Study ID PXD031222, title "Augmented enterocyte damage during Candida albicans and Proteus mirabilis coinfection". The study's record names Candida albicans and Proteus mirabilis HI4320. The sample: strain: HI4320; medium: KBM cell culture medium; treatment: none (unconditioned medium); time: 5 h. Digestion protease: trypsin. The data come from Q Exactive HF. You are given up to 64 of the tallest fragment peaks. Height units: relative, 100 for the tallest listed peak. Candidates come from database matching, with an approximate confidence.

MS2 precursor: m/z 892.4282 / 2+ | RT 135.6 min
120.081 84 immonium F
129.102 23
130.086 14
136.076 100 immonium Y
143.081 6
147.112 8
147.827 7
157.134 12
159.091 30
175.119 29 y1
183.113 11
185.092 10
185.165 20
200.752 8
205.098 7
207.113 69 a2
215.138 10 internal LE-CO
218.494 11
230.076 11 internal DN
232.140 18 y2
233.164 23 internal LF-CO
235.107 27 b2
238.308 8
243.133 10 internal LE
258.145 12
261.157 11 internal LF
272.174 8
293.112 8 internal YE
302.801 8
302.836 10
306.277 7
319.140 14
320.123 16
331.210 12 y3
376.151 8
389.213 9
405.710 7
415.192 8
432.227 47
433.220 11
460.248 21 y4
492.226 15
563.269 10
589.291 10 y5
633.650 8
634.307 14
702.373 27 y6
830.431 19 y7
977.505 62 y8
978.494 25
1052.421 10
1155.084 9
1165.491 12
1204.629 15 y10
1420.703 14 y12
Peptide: AYETDNLFQLEEVGR (almost certain)
PTMs: none
Theoretical neutral mass: 1782.8424 Da
Mass error: -0.3 ppm
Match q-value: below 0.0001
Protein's organism: Proteus mirabilis
Precursor neutral mass: 1782.842 Da
Stretches of unproven order: A1-Y2, T4-D5, N6-L7